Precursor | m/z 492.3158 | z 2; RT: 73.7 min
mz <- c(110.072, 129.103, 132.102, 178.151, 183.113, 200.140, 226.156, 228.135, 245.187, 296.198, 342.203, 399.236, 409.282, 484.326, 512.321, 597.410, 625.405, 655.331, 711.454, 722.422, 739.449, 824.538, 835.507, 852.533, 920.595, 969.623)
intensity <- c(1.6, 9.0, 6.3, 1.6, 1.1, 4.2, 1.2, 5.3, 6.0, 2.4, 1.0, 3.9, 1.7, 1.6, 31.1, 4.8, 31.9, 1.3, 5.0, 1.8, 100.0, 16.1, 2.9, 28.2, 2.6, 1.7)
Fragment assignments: y1 = 132.102, int(LN-CO) = 200.140, int(LN) = 228.135, y2 = 245.187, y3-NH3 = 342.203, b3 = 399.236, a4 = 484.326, b4 = 512.321, a5 = 597.410, b5 = 625.405, a6 = 711.454, b6-NH3 = 722.422, b6 = 739.449, a7 = 824.538, b7-NH3 = 835.507, b7 = 852.533
Candidate: REILLNIL [tentative]; or RELLLNLI [speculative]; or IERLINLL [speculative]
Measured neutral mass: 982.617 Da

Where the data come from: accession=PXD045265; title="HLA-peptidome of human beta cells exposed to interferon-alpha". Source species: Homo sapiens. Experimental condition: strain: ECN90 beta-cell line; material: pancreatic beta cells; treatment: interferon-alpha; fraction: even HPLC fractions pool. The peptides were measured without protease digestion. Source instrument: Q Exactive HF.